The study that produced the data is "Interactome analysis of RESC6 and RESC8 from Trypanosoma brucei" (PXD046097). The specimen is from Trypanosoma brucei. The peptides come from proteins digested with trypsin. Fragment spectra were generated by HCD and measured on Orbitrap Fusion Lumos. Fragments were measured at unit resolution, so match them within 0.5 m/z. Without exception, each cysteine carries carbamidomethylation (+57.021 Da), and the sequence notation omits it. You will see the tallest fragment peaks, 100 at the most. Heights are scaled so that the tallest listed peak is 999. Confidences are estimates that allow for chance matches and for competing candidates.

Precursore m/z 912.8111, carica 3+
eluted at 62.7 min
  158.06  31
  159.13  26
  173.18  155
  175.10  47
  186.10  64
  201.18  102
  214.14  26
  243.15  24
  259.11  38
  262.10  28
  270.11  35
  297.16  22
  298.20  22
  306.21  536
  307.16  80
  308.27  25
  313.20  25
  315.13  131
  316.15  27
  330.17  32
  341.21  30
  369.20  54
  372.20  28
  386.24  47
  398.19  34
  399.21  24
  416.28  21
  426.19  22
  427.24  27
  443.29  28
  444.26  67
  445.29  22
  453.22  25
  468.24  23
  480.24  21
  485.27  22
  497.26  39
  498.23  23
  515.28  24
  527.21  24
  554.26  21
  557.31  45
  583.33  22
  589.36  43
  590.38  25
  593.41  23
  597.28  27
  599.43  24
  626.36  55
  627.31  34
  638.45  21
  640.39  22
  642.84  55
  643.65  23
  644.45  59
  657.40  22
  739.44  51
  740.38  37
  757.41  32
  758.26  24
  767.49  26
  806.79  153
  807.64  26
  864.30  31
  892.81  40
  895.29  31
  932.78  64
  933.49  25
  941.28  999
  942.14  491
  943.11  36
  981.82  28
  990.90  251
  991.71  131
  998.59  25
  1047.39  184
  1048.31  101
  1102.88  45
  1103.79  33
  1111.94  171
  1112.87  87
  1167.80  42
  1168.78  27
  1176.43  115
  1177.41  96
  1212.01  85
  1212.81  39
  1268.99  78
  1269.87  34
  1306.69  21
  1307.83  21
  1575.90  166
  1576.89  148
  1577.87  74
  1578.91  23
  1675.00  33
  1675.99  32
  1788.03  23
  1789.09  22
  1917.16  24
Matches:
  TVNAEELVPGDVVEVAVGNRVPADMR (prob. 99%)
Modifications: none | Theoretical neutral mass: 2735.3912 Da | Intensity explained: 49% | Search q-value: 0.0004 | Protein match: Probable calcium-transporting ATPase (TBA1, P35315) | Species: Trypanosoma brucei | Order taken from the database: T1-V2, P9-D11, V12-V21, P22-D24
Explained peaks:
  173.18 a2
  175.10 y1
  201.18 b2
  297.16 b3-H2O
  306.21 y2
  315.13 b3
  369.20 b4-NH3
  386.24 b4
  497.26 b5-H2O
  515.28 b5
  589.36 y5
  626.36 b6-H2O
  644.45 b6
  739.44 b7-H2O
  757.41 b7
  806.79 y15²⁺
  941.28 y18²⁺
  990.90 y19²⁺
  1047.39 y20²⁺
  1111.94 y21²⁺
  1176.43 y22²⁺
  1212.01 y23²⁺